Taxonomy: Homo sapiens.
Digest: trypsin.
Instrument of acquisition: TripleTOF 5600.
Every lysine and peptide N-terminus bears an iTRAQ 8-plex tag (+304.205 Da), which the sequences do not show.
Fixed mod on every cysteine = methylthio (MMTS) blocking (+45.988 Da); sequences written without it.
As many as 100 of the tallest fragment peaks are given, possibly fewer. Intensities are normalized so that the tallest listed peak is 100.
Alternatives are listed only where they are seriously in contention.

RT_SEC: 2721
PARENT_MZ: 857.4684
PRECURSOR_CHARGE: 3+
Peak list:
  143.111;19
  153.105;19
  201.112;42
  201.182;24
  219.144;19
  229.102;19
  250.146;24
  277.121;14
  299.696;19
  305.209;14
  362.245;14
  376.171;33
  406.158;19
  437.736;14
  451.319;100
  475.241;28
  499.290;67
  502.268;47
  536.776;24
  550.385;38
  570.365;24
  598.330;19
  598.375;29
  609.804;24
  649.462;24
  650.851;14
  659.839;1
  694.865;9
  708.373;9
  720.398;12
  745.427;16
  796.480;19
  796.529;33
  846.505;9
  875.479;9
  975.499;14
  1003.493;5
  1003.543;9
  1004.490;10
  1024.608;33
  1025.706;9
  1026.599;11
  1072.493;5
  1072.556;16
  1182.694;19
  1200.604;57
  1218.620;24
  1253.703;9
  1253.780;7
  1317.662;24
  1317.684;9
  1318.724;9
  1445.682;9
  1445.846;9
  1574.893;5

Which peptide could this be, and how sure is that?
GHVFEESQVAGTPMFVVK
Chance of being right: 0.99

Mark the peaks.
y1 451.319
y2 550.385
y3 649.462
y4 796.529
y6 1024.608
y8 1182.694
y9 1253.703
b2 499.290
b2++ 250.146
b4 745.427
b5++ 437.736
b6++ 502.268
b8 1218.620
b8++ 609.804
b9 1317.684
b10++ 694.865
b7-H2O 1072.556
b7-H2O++ 536.776
b8-H2O 1200.604
a3 570.365
internal PM 229.102
internal PMF 376.171
internal FEE 406.158